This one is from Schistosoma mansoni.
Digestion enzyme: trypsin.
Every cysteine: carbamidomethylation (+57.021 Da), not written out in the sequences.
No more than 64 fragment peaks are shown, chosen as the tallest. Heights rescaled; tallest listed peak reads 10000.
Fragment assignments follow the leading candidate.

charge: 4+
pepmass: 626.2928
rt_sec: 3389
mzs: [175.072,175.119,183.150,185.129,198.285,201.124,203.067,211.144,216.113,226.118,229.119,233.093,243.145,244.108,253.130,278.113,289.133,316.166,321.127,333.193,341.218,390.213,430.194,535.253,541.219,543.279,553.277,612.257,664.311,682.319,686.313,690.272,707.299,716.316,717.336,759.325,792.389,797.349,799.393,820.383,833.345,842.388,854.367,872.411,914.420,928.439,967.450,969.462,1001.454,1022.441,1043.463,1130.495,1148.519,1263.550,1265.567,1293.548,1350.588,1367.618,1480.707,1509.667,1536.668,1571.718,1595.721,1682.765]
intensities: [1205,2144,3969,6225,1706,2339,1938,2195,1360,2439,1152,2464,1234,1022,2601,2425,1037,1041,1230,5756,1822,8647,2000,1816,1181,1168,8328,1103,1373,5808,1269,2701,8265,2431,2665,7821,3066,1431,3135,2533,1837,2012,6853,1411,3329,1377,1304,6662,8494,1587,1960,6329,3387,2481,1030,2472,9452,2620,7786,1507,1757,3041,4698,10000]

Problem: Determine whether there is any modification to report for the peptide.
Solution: None.

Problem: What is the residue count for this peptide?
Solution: A total of 21 residues.

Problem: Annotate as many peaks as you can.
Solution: y2 +WK 333.193 | y3 +G 390.213 | y4 +Y 553.277 | y5 +E 682.319 | y6 +D 797.349 | y7 +G 854.367 | y8 +L 967.450 | y11 +DRE 1367.618 | y12 +L 1480.707 | y13 +D 1595.721 | y14 +S 1682.765 | b2 +YN 278.113 | b4 +KE 535.253 | b6 +DG 707.299 | b7 +L 820.383 | b9 +SD 1022.441 | y2-NH3 316.166 | y5-H2O 664.311 | y11-NH3 1350.588 | b6-NH3 690.272 | a7 792.389 | internal SD-CO 175.072 | internal LS 201.124 | internal SD 203.067 | internal GW-CO 216.113 | internal DL 229.119 | internal NK 243.145 | internal GW 244.108 | internal KEDG 430.194

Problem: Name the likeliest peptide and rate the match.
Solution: {"YNKEDGLSDLDRELGDEYGWK": "99%"}

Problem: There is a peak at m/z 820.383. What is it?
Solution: Assignment for m/z 820.383: b7, i.e. the first 7 residues (YNKEDGL), charge 1+.

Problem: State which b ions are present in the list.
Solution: b2, b4, b6, b7 and b9.

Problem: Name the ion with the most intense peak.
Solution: The annotation at m/z 1682.765 is y14, which stands for the last 14 residues (SDLDRELGDEYGWK), charge 1+.